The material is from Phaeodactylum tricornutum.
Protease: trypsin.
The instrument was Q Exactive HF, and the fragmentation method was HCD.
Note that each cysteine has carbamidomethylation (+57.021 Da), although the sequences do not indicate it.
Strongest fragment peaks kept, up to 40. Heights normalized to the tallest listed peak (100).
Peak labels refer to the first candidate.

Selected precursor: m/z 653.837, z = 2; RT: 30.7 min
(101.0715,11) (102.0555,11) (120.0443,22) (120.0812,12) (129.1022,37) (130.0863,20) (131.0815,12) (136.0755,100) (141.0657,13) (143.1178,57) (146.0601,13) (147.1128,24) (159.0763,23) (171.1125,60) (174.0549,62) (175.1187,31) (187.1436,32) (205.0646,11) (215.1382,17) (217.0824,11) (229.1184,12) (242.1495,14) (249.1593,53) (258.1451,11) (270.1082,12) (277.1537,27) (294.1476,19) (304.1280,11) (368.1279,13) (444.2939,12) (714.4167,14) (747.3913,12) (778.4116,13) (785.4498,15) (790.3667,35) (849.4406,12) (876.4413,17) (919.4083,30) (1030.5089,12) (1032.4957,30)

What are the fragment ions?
{"y1 +K": 147.1128, "y2 +M[Oxidation]": 294.1476, "y7": 778.4116, "y8 +A": 849.4406, "b2 +GL": 171.1125, "b3 +A": 242.1495, "y1-H2O": 129.1022, "y1-NH3": 130.0863, "y7-CH4SO": 714.4167, "y8-CH4SO": 785.4498, "a2": 143.1178, "imm. Q": 101.0715, "imm. E": 102.0555}

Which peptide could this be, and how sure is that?
GLASEASGVQLM[Oxidation]K (99%)

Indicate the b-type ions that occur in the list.
b2 and b3.

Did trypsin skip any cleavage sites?
The peptide contains none.

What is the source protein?
fructose-bisphosphate aldolase (fba1, Q5QD42), residues 116 to 128.

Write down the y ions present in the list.
y1, y2, y7 and y8.